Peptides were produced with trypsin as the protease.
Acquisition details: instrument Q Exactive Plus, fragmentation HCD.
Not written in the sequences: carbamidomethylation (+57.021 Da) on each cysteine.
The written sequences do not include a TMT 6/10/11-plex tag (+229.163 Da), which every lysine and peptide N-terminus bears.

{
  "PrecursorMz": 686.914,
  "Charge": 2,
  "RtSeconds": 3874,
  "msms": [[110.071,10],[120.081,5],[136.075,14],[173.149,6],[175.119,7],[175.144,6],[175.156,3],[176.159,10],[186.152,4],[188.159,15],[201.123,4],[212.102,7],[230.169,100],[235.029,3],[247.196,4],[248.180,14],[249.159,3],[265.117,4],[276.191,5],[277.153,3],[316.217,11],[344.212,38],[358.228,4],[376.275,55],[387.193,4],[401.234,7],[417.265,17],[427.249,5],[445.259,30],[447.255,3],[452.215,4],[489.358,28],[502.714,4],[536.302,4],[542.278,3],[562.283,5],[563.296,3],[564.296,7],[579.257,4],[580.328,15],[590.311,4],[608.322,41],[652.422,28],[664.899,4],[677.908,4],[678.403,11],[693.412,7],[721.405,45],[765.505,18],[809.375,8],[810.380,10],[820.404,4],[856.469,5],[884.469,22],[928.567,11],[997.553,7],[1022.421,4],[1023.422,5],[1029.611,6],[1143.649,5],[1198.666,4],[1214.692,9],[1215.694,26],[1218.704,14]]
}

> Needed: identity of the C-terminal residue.
Lysine (K)

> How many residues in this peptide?
7 residues long.

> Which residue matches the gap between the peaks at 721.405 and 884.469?
A gap of 163.064 fits tyrosine (Y), residue mass 163.063.

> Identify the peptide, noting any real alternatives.
NTYLYLK
Confidence: firm

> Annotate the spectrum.
136.08 -> imm(Y), 230.17 -> whole tag, 249.16 -> internal-YL-CO, 265.12 -> internal-TY, 277.15 -> internal-YL, 316.22 -> a1, 344.21 -> b1, 376.28 -> y1, 417.27 -> a2, 427.25 -> b2-H2O, 445.26 -> b2, 489.36 -> y2, 580.33 -> a3, 590.31 -> b3-H2O, 608.32 -> b3, 652.42 -> y3, 677.91 -> precursor-H2O 2+, 678.40 -> precursor-NH3 2+, 693.41 -> a4, 721.41 -> b4, 765.51 -> y4, 856.47 -> a5, 884.47 -> b5, 928.57 -> y5, 997.55 -> b6, 1029.61 -> y6

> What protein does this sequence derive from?
T-cell surface glycoprotein CD3 epsilon chain (Cd3e, P22646), residues 91 to 97.